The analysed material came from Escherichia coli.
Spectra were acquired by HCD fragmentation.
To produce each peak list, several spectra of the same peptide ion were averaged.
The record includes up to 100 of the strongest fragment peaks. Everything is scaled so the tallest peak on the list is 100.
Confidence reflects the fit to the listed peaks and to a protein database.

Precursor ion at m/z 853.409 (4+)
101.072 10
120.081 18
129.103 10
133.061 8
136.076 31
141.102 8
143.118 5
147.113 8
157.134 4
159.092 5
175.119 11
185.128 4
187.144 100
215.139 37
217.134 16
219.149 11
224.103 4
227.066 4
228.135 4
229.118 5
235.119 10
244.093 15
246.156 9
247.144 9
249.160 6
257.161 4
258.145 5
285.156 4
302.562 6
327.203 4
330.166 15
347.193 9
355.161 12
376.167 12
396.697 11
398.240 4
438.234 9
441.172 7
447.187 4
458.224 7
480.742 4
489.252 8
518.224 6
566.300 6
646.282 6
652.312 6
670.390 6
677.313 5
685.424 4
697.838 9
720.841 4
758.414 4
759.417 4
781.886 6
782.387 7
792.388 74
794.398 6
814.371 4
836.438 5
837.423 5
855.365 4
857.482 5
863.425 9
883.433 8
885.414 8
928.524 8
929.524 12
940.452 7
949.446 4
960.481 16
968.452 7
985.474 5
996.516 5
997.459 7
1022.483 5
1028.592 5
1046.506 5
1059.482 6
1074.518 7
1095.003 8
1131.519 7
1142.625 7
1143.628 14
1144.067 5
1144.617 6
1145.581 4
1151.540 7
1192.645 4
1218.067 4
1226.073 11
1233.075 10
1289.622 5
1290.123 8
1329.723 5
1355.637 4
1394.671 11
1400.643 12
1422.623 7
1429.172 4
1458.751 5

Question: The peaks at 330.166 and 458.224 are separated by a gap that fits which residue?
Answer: The step is 128.058; glutamine (Q) has residue mass 128.059 and matches it.

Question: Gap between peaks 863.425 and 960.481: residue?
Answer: Between the peaks lies a gap of 97.056, matching proline (P), for which the residue mass is 97.053.

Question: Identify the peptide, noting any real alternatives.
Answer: TLDQPFMLYLAYNAPHLPNDNPAPEQYQK, carrying a sodium ion in place of a proton (+21.982 Da) at an undetermined site, probability 99%

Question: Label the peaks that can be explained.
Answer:
mz,ion
147.113,y1+
438.234,y3+
792.388,y6+
396.697,y6++
863.425,y7+
960.481,y8+
480.742,y8++
1074.518,y9+
1422.623,y12+
885.414,y15++
1059.482,y18++
1095.003,y19++
1151.540,y20++
1233.075,y21++
1289.622,y22++
215.139,b2+
330.166,b3+
458.224,b4+
1226.073,b21++
129.103,y1-H2O+
257.161,y2-H2O+
258.145,y2-NH3+
187.144,a2+
157.134,internal-LA-CO
185.128,internal-LA
229.118,internal-LD
235.119,internal-PH
244.093,internal-DQ
355.161,internal-PEQ
376.167,internal-PFM
489.252,internal-PFML
518.224,internal-PEQY
646.282,internal-PEQYQ
652.312,internal-PFMLY
101.072,immonium Q
120.081,immonium F
136.076,immonium Y
1290.123,y22++ isotope

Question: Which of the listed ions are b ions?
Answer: b2, b3, b4 and b21.

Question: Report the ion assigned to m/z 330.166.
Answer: At m/z 330.166 the ion is b3+, which denotes the first 3 residues (TLD), charge 1+.

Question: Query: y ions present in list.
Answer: y1, y3, y6, y7, y8, y9, y12, y15, y18, y19, y20, y21 and y22.

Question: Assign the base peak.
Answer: The signal at m/z 187.144 corresponds to a2+, namely the first 2 residues (TL), charge 1+, minus CO.